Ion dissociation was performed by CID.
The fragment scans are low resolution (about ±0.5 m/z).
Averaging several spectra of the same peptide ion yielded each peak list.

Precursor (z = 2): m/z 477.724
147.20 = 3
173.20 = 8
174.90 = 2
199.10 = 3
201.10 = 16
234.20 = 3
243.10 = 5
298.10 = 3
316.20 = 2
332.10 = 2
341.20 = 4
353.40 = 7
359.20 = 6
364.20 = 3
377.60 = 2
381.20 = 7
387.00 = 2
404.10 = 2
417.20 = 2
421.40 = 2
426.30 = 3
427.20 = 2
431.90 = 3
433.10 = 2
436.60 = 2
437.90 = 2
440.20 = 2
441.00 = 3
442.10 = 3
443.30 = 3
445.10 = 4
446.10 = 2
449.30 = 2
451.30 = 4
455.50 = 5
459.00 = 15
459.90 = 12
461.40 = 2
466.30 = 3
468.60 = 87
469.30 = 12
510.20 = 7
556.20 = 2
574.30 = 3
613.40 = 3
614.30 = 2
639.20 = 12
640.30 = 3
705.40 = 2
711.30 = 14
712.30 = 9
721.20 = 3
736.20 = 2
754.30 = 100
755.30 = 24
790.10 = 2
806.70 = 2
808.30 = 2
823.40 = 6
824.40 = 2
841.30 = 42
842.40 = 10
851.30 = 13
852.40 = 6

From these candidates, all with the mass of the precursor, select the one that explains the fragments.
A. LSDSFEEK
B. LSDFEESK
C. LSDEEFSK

Best fit: C

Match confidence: 99%
Peak labels: 754.30 y6, 468.60 prec-H2O++, 841.30 y7, 755.30 y6 13C, 201.10 b2, 639.20 y5, 842.40 y7 13C, 510.20 y4, 381.20 y3, 445.10 b4, 234.20 y2, 147.20 y1, 721.20 b6, 364.20 y3-NH3, 640.30 y5 13C, 298.10 b3-H2O, 574.30 b5, 736.20 y6-H2O, 808.30 b7, 556.20 b5-H2O, 316.20 b3